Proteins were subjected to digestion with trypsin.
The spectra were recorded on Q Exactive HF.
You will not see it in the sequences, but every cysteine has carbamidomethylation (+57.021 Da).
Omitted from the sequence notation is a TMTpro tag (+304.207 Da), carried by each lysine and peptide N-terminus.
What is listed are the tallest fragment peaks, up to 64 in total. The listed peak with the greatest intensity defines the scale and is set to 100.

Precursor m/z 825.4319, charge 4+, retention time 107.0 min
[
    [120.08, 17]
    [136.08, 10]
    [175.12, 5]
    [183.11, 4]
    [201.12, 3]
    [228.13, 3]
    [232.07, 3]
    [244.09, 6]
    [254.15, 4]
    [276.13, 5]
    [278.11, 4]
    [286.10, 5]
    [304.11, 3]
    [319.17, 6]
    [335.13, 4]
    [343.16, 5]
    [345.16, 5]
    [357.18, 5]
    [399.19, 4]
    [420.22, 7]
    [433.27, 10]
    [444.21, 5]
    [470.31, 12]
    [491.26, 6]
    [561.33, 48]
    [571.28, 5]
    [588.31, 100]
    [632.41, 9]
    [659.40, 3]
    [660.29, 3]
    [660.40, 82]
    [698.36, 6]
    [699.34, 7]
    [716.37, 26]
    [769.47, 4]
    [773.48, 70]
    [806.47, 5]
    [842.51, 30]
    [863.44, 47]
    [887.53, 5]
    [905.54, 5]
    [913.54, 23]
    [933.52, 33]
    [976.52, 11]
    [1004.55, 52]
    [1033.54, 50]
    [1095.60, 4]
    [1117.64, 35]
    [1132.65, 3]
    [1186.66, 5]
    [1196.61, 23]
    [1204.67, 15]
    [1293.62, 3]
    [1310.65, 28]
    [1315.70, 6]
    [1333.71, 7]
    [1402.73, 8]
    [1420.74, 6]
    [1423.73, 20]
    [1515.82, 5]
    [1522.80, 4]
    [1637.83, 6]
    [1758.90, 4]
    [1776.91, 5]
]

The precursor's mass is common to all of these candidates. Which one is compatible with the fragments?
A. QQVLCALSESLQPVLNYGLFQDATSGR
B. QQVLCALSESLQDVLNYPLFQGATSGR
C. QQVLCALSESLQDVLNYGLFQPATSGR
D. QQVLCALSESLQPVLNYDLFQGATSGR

The answer is C.

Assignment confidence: almost certain, 99%
Fragment annotation: 588.31 y(6), 660.40 b(3), 773.48 b(4), 1004.55 b(6), 1033.54 y(10), 561.33 b(2), 863.44 y(8), 1117.64 b(7), 933.52 b(5), 1310.65 y(12), 716.37 y(7), 1196.61 y(11), 1423.73 y(13), 120.08 imm. F, 1204.67 b(8), 976.52 y(9), 433.27 b(1), 136.08 imm. Y, 632.41 a(3), 1402.73 b(10)-H2O, 420.22 y(4), 1333.71 b(9), 699.34 y(7)-NH3, 244.09 internal-QD, 319.17 y(3), 698.36 y(7)-H2O, 1420.74 b(10), 1315.70 b(9)-H2O, 491.26 y(5), 1637.83 y(15), 276.13 internal-FQ, 345.16 internal-LCA, 571.28 y(6)-NH3, 175.12 y(1), 1515.82 b(11)-H2O, 286.10 internal-SES-H2O, 444.21 internal-SLQD, 357.18 internal-LQD, 1186.66 b(8)-H2O, 1776.91 b(13), 343.16 internal-QDV, 1758.90 b(13)-H2O, 1522.80 y(14), 278.11 internal-NY, 183.11 internal-LS-H2O, 335.13 internal-NYG, 201.12 internal-LS, 232.07 internal-CA, 228.13 internal-QV, 1293.62 y(12)-NH3, 304.11 internal-SES
Probable co-eluting peptide: TLWTVLDAIDQM[+15.9949]WLPVVR, 3+, precursor 826.12. Ions: 470.31 y(4), 769.47 y(6), 806.47 b(4), 905.54 b(5)